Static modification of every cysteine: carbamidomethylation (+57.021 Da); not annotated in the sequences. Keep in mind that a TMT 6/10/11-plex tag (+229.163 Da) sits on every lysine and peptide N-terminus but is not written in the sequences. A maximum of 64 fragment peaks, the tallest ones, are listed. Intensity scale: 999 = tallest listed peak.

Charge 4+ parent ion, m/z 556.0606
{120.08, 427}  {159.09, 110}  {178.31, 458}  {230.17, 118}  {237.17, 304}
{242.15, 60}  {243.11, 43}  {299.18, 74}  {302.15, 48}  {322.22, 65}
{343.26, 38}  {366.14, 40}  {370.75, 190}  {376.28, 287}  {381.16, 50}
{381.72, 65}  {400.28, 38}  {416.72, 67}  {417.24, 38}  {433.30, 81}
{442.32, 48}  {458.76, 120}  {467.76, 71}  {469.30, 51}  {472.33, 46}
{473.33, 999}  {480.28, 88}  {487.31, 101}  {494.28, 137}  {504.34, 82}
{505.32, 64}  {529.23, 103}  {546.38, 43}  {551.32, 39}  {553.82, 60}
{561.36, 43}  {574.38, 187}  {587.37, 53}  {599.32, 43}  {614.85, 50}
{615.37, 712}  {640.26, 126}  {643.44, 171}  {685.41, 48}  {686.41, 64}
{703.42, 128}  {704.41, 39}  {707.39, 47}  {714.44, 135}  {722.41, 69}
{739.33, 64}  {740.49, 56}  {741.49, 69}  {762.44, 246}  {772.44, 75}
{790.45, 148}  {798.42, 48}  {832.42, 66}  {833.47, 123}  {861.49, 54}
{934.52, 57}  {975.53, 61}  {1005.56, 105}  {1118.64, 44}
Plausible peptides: {"LGSQFATAIQNASETPK": "99%"}
Modifications: only the fixed ones
Formula: C92[13C]8H163N23[15N]2O31
Calculated monoisotopic mass: 2220.2156 Da
Precursor mass error: -1.0 ppm
Matched intensity: 58%
Bond coverage: 16 of 16
Residues whose order the peaks leave open: none
What each peak is: y2 at 473.33 | b4 at 615.37 | immonium F at 120.08 | y2^2+ at 237.17 | y1 at 376.28 | b5 at 762.44 | y3 at 574.38 | y5 at 790.45 | y4 at 703.42 | b6 at 833.47 | tag ion at 230.17 | b8 at 1005.56 | b3 at 487.31 | y5-H2O at 772.44 | y7 at 975.53 | internal IQ at 242.15 | b7 at 934.52 | y6 at 861.49 | a4 at 587.37 | b3-H2O at 469.30 | y4-H2O at 685.41 | b9 at 1118.64 | internal QN at 243.11 | b2 at 400.28 | b1 at 343.26

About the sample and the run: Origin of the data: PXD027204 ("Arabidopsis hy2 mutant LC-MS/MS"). The material is from Arabidopsis thaliana. Conditions of this sample: strain: Col-4; material: seedlings; genotype: wild type; medium: half-strength Murashige and Skoog, 1% sucrose, agar; fraction: 5. The proteins were cleaved with trypsin. Fragmentation by HCD; spectra measured on Orbitrap Fusion Lumos.